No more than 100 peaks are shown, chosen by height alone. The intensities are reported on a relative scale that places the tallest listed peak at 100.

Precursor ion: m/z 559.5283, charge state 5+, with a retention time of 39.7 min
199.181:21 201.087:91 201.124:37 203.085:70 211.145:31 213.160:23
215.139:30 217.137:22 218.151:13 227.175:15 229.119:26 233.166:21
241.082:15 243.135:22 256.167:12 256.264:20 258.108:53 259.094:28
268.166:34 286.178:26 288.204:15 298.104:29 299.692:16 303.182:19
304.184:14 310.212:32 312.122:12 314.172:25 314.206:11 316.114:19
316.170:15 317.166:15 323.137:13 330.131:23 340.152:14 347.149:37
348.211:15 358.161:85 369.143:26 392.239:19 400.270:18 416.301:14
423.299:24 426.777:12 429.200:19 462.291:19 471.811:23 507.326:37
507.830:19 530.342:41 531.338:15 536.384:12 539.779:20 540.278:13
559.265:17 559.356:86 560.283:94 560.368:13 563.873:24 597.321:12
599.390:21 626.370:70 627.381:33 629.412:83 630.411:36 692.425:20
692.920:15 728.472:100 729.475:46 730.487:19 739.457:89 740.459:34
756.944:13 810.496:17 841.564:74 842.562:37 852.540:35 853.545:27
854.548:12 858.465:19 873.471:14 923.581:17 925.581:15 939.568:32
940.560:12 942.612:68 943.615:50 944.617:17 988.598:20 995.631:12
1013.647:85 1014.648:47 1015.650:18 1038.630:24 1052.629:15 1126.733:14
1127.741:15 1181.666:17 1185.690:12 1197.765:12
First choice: MGKPLVIIAEEVEGEALATLVVNKLR as its M+1 isotope
P(correct): 99%
Mods: none; Elemental formula: C125H218N32O37S; Calculated mass: 2791.5881 Da; Protein: Chaperonin GroEL (groEL, A0A0K2G9S5); Protein's organism: Nitrospira moscoviensis; Observed mass: 2792.605 Da (M+1 peak); Order taken from the database: M1-K3, P4-V6, G14-E15, L25-R26
Assigned peaks: 256.167 is internal-ALA, 258.108 is internal-GEA, 268.166 is internal-LAT-H2O, 286.178 is internal-LAT, 288.204 is y2, 298.104 is internal-EGE-H2O, 310.212 is internal-PLV, 312.122 is internal-AEE-H2O, 314.172 is internal-IAE, 314.206 is internal-TLV, 316.114 is internal-EGE, 317.166 is b3, 330.131 is internal-AEE, 340.152 is internal-EEV-H2O, 358.161 is internal-EEV, 416.301 is y3, 423.299 is internal-PLVI, 426.777 is b8 2+, 429.200 is internal-AEEV, 462.291 is b9 2+, 471.811 is y8 2+, 507.326 is y9 2+, 507.830 is y9 2+ 13C, 530.342 is y4, 536.384 is internal-PLVII, 563.873 is y10 2+, 599.390 is y11 2+, 626.370 is b6, 629.412 is y5, 630.411 is y5 13C, 692.425 is y13 2+, 692.920 is y13 2+ 13C, 728.472 is y6, 729.475 is y6 13C, 739.457 is b7, 740.459 is b7 13C, 756.944 is y14 2+, 841.564 is y7, 842.562 is y7 13C, 852.540 is b8, 853.545 is b8 13C, 854.548 is b8 13C2, 923.581 is b9, 925.581 is y8-NH3, 942.612 is y8, 943.615 is y8 13C, 944.617 is y8 13C2, 995.631 is y9-H2O, 1013.647 is y9, 1014.648 is y9 13C, 1015.650 is y9 13C2, 1052.629 is b10, 1126.733 is y10, 1127.741 is y10 13C, 1181.666 is b11, 1197.765 is y11

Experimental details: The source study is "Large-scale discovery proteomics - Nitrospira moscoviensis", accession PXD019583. Origin (species): Nitrospira moscoviensis. The sample: strain: M-1; genome: NZ_CP011801.1; material: cells; medium: NOB mineral salts medium with nitrite; setting: membrane bioreactor, steady state; extract: membrane protein fraction (DDM solubilised). Proteins were digested with trypsin. The instrument in this experiment was Q Exactive.